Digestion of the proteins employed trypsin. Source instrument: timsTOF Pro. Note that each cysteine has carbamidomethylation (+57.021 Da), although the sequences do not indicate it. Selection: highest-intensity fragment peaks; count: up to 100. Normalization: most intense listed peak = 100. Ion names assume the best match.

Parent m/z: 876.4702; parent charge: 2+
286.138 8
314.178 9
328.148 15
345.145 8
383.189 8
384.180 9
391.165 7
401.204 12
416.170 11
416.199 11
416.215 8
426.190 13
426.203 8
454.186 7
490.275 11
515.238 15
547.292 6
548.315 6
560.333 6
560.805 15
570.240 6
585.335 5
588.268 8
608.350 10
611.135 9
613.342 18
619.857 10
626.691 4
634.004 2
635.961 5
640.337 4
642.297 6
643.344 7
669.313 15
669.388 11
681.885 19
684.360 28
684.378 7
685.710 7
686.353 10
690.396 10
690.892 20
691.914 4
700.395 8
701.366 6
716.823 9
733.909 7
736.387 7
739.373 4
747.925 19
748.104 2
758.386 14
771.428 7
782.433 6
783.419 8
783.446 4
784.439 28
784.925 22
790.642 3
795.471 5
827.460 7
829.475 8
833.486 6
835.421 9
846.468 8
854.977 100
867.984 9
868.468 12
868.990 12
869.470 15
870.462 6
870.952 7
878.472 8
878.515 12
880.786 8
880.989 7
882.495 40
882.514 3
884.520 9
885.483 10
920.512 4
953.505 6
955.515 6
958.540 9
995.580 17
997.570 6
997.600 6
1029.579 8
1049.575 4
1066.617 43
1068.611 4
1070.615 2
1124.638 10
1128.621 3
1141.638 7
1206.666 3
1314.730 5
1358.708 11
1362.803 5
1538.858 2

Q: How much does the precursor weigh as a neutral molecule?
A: A neutral mass of 1750.926 Da follows from (m/z − 1.00728) × 2.

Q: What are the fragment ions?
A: 286.138 b3 | 314.178 int. AAK(carb) | 426.203 b5-18 | 490.275 y4 | 515.238 b6 | 669.313 b7-17 | 681.885 y13-17^2 | 684.360 y6 | 686.353 b7 | 690.396 y13^2 | 733.909 y14^2 | 739.373 b8-18 | 783.419 y7 | 870.462 b9 | 882.495 y8 | 995.580 y9 | 1049.575 y10-17 | 1066.617 y10 | 1068.611 b11

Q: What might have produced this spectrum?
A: VDASAAK(carb)AIVVHGTELK (prob. 90%)

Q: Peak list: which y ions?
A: y4, y6, y7, y8, y9, y10, y13 and y14.

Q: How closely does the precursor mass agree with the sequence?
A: Theory gives m/z 876.4862; the error is then -18.2 ppm.

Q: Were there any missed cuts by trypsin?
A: None were missed.